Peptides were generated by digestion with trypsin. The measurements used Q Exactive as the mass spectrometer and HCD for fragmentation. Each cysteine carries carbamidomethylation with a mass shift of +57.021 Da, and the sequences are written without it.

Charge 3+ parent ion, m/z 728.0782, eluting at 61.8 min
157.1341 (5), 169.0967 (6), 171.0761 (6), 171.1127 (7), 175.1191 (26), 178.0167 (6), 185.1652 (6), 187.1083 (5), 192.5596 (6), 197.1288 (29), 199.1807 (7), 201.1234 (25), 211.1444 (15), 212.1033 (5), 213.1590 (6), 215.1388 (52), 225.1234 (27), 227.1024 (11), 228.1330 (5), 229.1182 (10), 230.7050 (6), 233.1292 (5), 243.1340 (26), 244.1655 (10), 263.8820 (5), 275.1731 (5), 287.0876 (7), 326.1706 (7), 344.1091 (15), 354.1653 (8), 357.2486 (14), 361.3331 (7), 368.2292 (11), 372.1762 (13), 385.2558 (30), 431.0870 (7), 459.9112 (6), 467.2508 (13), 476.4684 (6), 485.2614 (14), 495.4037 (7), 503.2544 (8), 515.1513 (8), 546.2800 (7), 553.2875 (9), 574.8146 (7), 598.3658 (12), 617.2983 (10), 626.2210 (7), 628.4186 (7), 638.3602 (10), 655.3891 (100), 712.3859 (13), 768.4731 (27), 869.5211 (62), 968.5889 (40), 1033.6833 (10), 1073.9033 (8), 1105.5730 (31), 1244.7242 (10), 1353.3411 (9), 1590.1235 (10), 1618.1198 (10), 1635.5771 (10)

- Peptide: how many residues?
  19 amino acid residues.

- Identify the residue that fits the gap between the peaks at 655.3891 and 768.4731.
  The step is 113.0840; leucine or isoleucine (L/I) has residue mass 113.0841 and matches it.

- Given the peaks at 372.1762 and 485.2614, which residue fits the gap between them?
  A gap of 113.0852 fits leucine or isoleucine (L/I), residue mass 113.0841.

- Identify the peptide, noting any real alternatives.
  {"EIEIINPEYIVTLGNVPLR": "99%"}

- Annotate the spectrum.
  171.1127 -> int(LG), 175.1191 -> y1+, 185.1652 -> int(IV-CO), 197.1288 -> int(VP), 201.1234 -> int(VT), 211.1444 -> int(PL), 212.1033 -> int(NP), 213.1590 -> int(IV), 215.1388 -> a2+, 225.1234 -> b2-H2O+, 227.1024 -> int(PE), 228.1330 -> int(IN), 243.1340 -> b2+, 354.1653 -> b3-H2O+, 368.2292 -> y3-NH3+, 372.1762 -> b3+, 385.2558 -> y3+, 467.2508 -> b4-H2O+, 485.2614 -> b4+, 598.3658 -> y5+, 638.3602 -> y6-NH3+, 655.3891 -> y6+, 712.3859 -> b6+, 768.4731 -> y7+, 869.5211 -> y8+, 968.5889 -> y9+

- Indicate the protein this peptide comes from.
  Type-4 uracil-DNA glycosylase (Cthe_3109, A3DK25, Acetivibrio thermocellus), residues 114 to 132.

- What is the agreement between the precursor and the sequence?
  The theoretical m/z is 728.0754, which gives an error of +3.8 ppm.

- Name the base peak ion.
  It is y6+ at m/z 655.3891: the last 6 residues (GNVPLR), charge 1+.